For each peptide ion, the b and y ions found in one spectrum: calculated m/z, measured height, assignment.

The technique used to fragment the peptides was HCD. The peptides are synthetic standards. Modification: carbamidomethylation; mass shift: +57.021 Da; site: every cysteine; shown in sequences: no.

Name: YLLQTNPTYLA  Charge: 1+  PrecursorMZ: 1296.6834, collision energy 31
x=277.155 y=100 = b2,
x=366.202 y=11 = y3,
x=390.239 y=27 = b3,
x=518.297 y=21 = b4,
x=564.303 y=63 = y5,
x=619.345 y=22 = b5,
x=733.388 y=25 = b6,
x=931.488 y=10 = b8

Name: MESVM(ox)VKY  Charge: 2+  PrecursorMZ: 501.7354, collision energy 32
x=182.081 y=18 = y1,
x=261.090 y=62 = b2,
x=310.176 y=51 = y2,
x=348.122 y=9 = b3,
x=409.245 y=19 = y3,
x=447.191 y=3 = b4,
x=556.280 y=31 = y4,
x=594.226 y=4 = b5,
x=655.348 y=12 = y5,
x=742.380 y=100 = y6,
x=871.423 y=59 = y7

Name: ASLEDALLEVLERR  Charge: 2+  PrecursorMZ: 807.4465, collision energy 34
x=159.076 y=3 = b2,
x=175.119 y=26 = y1,
x=272.160 y=3 = b3,
x=331.220 y=22 = y2,
x=401.203 y=3 = b4,
x=457.775 y=4 = y7++,
x=460.263 y=2 = y3,
x=514.317 y=5 = y8++,
x=516.230 y=6 = b5,
x=549.835 y=100 = y9++,
x=573.347 y=3 = y4,
x=587.267 y=8 = b6,
x=607.349 y=19 = y10++,
x=671.870 y=5 = y11++,
x=672.415 y=9 = y5,
x=700.351 y=7 = b7,
x=728.412 y=8 = y12++,
x=771.928 y=7 = y13++,
x=801.458 y=6 = y6,
x=813.435 y=3 = b8,
x=914.542 y=6 = y7,
x=942.478 y=2 = b9,
x=1027.626 y=3 = y8,
x=1041.546 y=1 = b10,
x=1098.663 y=2 = y9,
x=1213.690 y=3 = y10,
x=1342.733 y=2 = y11,
x=1439.774 y=5 = b13

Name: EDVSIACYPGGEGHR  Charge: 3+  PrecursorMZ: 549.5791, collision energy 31
x=175.119 y=6 = y1,
x=245.077 y=14 = b2,
x=344.145 y=2 = b3,
x=355.172 y=36 = y7++,
x=369.199 y=6 = y3,
x=431.177 y=2 = b4,
x=436.704 y=12 = y8++,
x=498.242 y=3 = y4,
x=516.719 y=5 = y9++,
x=544.261 y=1 = b5,
x=552.238 y=12 = y10++,
x=555.263 y=5 = y5,
x=608.780 y=3 = y11++,
x=612.285 y=18 = y6,
x=615.298 y=2 = b6,
x=652.296 y=4 = y12++,
x=709.338 y=100 = y7,
x=872.401 y=15 = y8,
x=1032.432 y=6 = y9,
x=1103.469 y=6 = y10

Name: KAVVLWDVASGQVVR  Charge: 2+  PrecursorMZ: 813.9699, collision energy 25
x=175.119 y=21 = y1,
x=200.139 y=11 = b2,
x=274.187 y=6 = y2,
x=299.208 y=37 = b3,
x=373.256 y=7 = y3,
x=398.276 y=65 = b4,
x=501.314 y=4 = y4,
x=511.360 y=77 = b5,
x=558.336 y=19 = y5,
x=645.368 y=33 = y6,
x=697.440 y=37 = b6,
x=716.405 y=48 = y7,
x=812.466 y=32 = b7,
x=815.473 y=42 = y8,
x=911.535 y=26 = b8,
x=930.500 y=74 = y9,
x=982.572 y=16 = b9,
x=1069.604 y=7 = b10,
x=1116.580 y=100 = y10,
x=1229.664 y=56 = y11,
x=1328.732 y=21 = y12,
x=1427.801 y=4 = y13

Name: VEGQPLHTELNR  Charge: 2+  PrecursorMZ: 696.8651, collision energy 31
x=175.119 y=4 = y1,
x=229.118 y=34 = b2,
x=286.140 y=8 = b3,
x=289.162 y=3 = y2,
x=385.201 y=12 = y6++,
x=402.246 y=6 = y3,
x=414.198 y=10 = b4,
x=441.743 y=2 = y7++,
x=490.270 y=44 = y8++,
x=511.251 y=1 = b5,
x=531.289 y=6 = y4,
x=582.810 y=18 = y10++,
x=624.335 y=3 = b6,
x=632.336 y=22 = y5,
x=647.331 y=11 = y11++,
x=761.394 y=4 = b7,
x=769.395 y=26 = y6,
x=882.479 y=7 = y7,
x=979.532 y=100 = y8,
x=991.484 y=2 = b9,
x=1104.568 y=1 = b10,
x=1164.612 y=12 = y10

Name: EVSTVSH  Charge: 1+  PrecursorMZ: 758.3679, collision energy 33
x=156.077 y=74 = y1,
x=243.109 y=100 = y2,
x=316.150 y=41 = b3,
x=443.225 y=23 = y4,
x=629.325 y=8 = y6

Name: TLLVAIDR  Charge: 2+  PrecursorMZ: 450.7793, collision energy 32
x=175.119 y=30 = y1,
x=215.139 y=66 = b2,
x=290.146 y=4 = y2,
x=328.223 y=13 = b3,
x=403.230 y=9 = y3,
x=474.267 y=63 = y4,
x=573.336 y=67 = y5,
x=686.420 y=100 = y6,
x=799.504 y=2 = y7

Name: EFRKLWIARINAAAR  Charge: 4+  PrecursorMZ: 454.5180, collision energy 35
x=175.119 y=50 = y1,
x=246.156 y=4 = y2,
x=277.118 y=47 = b2,
x=317.193 y=6 = y3,
x=337.703 y=4 = b5++,
x=381.224 y=3 = y10+++,
x=386.233 y=4 = y7++,
x=388.230 y=3 = y4,
x=421.751 y=56 = y8++,
x=430.742 y=1 = b6++,
x=478.293 y=72 = y9++,
x=502.273 y=4 = y5,
x=513.651 y=3 = y13+++,
x=561.314 y=7 = b4,
x=562.674 y=9 = y14+++,
x=571.333 y=38 = y10++,
x=615.357 y=4 = y6,
x=627.875 y=3 = y11++,
x=674.398 y=3 = b5,
x=771.458 y=100 = y7

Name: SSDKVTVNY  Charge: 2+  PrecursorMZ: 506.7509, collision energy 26
x=175.071 y=26 = b2,
x=182.081 y=100 = y1,
x=290.098 y=3 = b3,
x=296.124 y=63 = y2,
x=309.658 y=3 = b6++,
x=359.193 y=2 = b7++,
x=395.193 y=4 = y3,
x=416.214 y=11 = b8++,
x=418.193 y=10 = b4,
x=496.240 y=3 = y4,
x=517.262 y=33 = b5,
x=595.309 y=1 = y5,
x=618.309 y=43 = b6,
x=717.378 y=74 = b7,
x=723.404 y=4 = y6,
x=831.421 y=44 = b8,
x=838.430 y=22 = y7,
x=925.463 y=4 = y8

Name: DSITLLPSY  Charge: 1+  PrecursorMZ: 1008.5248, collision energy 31
x=182.081 y=4 = y1,
x=203.066 y=6 = b2,
x=269.113 y=20 = y2,
x=316.150 y=24 = b3,
x=366.166 y=100 = y3,
x=417.198 y=63 = b4,
x=479.250 y=26 = y4,
x=530.282 y=35 = b5,
x=643.366 y=9 = b6

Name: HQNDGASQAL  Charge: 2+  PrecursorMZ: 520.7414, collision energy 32
x=132.102 y=36 = y1,
x=203.139 y=34 = y2,
x=266.125 y=16 = b2,
x=276.612 y=16 = b5++,
x=312.130 y=25 = b6++,
x=331.198 y=1 = y3,
x=355.646 y=17 = b7++,
x=380.168 y=4 = b3,
x=419.676 y=2 = b8++,
x=455.194 y=12 = b9++,
x=495.195 y=15 = b4,
x=552.216 y=47 = b5,
x=623.253 y=100 = b6,
x=710.285 y=31 = b7,
x=838.344 y=41 = b8,
x=909.381 y=17 = b9